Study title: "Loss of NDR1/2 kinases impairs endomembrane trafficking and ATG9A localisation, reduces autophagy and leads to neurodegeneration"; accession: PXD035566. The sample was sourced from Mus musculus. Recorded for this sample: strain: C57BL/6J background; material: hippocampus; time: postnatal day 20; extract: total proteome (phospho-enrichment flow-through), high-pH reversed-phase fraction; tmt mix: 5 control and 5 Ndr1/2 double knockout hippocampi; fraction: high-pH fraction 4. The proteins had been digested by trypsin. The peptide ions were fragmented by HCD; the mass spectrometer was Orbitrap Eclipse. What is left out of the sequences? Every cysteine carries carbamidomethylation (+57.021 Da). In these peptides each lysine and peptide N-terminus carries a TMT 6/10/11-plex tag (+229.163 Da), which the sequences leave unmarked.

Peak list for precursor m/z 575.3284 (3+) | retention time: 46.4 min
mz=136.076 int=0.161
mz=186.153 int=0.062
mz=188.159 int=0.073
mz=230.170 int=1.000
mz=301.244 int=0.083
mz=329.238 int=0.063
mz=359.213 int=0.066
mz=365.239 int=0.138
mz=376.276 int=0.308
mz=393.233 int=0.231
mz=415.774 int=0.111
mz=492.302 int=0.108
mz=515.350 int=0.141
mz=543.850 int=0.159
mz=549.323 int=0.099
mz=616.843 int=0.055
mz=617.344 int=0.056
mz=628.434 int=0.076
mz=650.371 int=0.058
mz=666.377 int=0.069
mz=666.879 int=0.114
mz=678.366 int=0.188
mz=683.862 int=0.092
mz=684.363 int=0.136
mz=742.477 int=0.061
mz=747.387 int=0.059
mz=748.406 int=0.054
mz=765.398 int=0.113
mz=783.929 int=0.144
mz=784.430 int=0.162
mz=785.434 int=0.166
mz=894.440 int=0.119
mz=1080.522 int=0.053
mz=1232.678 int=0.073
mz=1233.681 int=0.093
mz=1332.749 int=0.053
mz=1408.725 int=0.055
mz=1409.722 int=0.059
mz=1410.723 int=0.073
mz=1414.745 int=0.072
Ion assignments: 376.276 (y1 +K); 415.774 (y5^2); 1232.678 (y9); 616.843 (y9^2); 666.377 (y10^2 +V); 393.233 (b1 +Y); 492.302 (b2 +V); 549.323 (b3 +G); 678.366 (b4 +E); 765.398 (b5 +S); 894.440 (b6 +E); 515.350 (y2-NH3); 628.434 (y3-NH3); 742.477 (y4-NH3); 747.387 (b5-H2O); 365.239 (a1); 650.371 (a4); 136.076 (imm(Y)); 230.170 (tag ion); 617.344 (y9^2+i); 1233.681 (y9+i)
Ranking:
1. YVGESEANIRK: confident
Modifications: only the fixed ones
Formula: C70[13C]8H128N18[15N]2O23
Calculated mass: 1722.9670 Da
Precursor error: -2.1 ppm
Intensity explained: 66%
From protein: Vesicle-fusing ATPase (Nsf, P46460)
Position in protein: 294-304